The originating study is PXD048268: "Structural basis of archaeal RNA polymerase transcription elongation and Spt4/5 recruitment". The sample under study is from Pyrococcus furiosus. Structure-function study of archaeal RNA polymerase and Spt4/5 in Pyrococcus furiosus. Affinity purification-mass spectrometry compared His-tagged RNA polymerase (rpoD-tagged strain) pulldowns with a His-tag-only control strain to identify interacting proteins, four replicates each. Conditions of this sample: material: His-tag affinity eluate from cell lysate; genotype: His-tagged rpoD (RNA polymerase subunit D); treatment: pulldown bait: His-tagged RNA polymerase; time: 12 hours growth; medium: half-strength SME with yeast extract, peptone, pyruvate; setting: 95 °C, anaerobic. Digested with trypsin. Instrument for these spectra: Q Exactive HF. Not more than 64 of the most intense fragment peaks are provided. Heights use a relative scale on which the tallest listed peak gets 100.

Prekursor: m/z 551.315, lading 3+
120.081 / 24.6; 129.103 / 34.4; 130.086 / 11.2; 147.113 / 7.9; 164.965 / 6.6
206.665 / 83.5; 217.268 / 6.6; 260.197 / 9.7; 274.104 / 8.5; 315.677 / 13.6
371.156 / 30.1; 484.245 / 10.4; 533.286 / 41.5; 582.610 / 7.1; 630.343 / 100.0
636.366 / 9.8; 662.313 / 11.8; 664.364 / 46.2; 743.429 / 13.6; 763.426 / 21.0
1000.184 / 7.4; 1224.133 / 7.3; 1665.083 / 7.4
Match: EPDKVIVQLPSGELK
Confidence: high
PTMs: none | Chemical formula: C74H126N18O24 | Protein: Large ribosomal subunit protein uL2 (rpl2, Q8U001) | Position in protein: 135-149 | Neutral mass: 1650.923 Da | Residues the ladder does not order: E1-Q8, S11-E13
Assigned peaks: [(630.343, "y6"), (664.364, "b6-18"), (533.286, "y5"), (129.103, "y1-18"), (371.156, "internal PSGE"), (763.426, "b7-18"), (315.677, "y6^2"), (743.429, "y7"), (130.086, "y1-17"), (260.197, "y2"), (274.104, "internal SGE"), (147.113, "y1")]